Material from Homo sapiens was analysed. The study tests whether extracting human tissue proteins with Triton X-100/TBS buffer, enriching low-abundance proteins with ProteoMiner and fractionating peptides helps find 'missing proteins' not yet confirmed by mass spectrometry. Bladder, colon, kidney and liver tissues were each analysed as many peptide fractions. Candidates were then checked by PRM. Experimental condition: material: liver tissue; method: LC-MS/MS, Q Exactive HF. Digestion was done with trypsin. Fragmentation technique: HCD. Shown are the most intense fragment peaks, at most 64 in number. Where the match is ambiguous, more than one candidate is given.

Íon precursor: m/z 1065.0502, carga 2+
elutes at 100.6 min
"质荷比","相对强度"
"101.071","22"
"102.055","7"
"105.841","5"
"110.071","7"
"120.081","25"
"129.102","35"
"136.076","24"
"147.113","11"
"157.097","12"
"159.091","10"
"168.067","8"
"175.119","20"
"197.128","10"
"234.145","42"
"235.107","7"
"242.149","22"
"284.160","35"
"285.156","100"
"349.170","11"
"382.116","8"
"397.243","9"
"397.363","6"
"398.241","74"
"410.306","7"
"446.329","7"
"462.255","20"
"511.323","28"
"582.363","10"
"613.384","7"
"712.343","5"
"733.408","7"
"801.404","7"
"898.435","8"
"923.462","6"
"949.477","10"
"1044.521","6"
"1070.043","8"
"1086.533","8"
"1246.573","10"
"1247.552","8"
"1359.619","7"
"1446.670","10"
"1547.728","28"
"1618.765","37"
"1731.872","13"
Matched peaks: 147.113 is y_1, 234.145 is y_2, 349.170 is y_3, 462.255 is y_4, 733.408 is y_7, 949.477 is y_9, 1086.533 is y_10, 1246.573 is y_11, 1446.670 is y_13, 1547.728 is y_14, 1618.765 is y_15, 1731.872 is y_16, 157.097 is b_1, 285.156 is b_2, 398.241 is b_3, 511.323 is b_4, 582.363 is b_5, 129.102 is a_1, 242.149 is internal-QI, 101.071 is Imm-Q, 110.071 is Imm-H
Peptide candidates:
* [+43.0058]-IQIIATSLC[+57.0215]HTDATVIDSK - 99%
Elemental formula: C90H153N25O32S
Mass error: +1.1 ppm
Share of listed intensity explained: 68%
Taxon: Homo sapiens
Observed mass: 2128.086 Da
Residues the ladder does not order: S7-L8, T11-D12, A13-V15